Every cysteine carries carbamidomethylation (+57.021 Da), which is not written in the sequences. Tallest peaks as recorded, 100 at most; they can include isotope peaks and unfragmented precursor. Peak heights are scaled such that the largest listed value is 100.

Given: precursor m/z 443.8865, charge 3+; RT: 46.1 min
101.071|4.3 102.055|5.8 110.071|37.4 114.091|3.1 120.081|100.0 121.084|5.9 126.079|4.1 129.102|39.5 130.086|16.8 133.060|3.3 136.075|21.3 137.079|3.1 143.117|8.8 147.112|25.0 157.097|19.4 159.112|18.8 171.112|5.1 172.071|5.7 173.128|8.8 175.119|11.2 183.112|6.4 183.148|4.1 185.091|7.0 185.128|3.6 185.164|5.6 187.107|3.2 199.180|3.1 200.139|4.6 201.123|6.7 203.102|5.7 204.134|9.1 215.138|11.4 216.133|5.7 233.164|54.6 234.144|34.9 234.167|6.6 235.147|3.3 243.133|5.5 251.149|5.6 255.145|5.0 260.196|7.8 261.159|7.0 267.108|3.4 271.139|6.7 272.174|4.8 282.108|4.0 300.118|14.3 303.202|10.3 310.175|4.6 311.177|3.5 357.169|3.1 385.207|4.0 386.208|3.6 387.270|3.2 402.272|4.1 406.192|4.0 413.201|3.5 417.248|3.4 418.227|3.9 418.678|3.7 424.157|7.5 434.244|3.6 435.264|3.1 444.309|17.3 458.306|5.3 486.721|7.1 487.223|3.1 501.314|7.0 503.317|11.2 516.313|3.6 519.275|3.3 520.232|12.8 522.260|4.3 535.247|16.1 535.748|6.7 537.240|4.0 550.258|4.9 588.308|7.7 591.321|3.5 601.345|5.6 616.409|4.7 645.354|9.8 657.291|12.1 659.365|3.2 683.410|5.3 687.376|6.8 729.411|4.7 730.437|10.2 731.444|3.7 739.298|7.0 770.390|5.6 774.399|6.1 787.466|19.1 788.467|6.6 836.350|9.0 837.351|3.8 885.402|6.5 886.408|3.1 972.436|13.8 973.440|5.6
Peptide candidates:
1. FLPSDLHNGDSK (prob. 99%)
Modifications: none
Theoretical neutral mass: 1328.6361 Da
Neutral mass: 1328.638 Da
Annotation: 110.071 is imm(H), 120.081 is imm(F), 121.084 is imm(F) M+1, 129.102 is y1-H2O, 130.086 is y1-NH3, 147.112 is y1, 172.071 is int(NG), 185.091 is int(PS), 216.133 is y2-H2O, 233.164 is a2, 234.144 is y2, 234.167 is a2 M+1, 235.147 is y2 M+1, 251.149 is int(LH), 261.159 is b2, 282.108 is int(PSD-H2O), 300.118 is int(PSD), 357.169 is y10³⁺, 406.192 is y4, 413.201 is int(LPSD), 424.157 is int(HNGD), 486.721 is y9²⁺, 487.223 is y9²⁺ M+1, 520.232 is y5, 535.247 is y10²⁺, 535.748 is y10²⁺ M+1, 550.258 is int(PSDLH), 657.291 is y6, 885.402 is y8, 886.408 is y8 M+1, 972.436 is y9, 973.440 is y9 M+1
Apparently also in the isolation window: VGNLTVVGK (2+), giving 157.097 is b2, 204.134 is y2, 271.139 is b3, 303.202 is y3, 402.272 is y4, 503.317 is y5, 683.410 is b7, 787.466 is y8

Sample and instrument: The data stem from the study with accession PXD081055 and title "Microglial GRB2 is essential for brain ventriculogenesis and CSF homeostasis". The sample analysed here came from Mus musculus. Sample details: material: whole brain; genotype: wild type (Grb2 fl/fl control). Digestion of the proteins employed trypsin. Measured on Q Exactive Plus (HCD).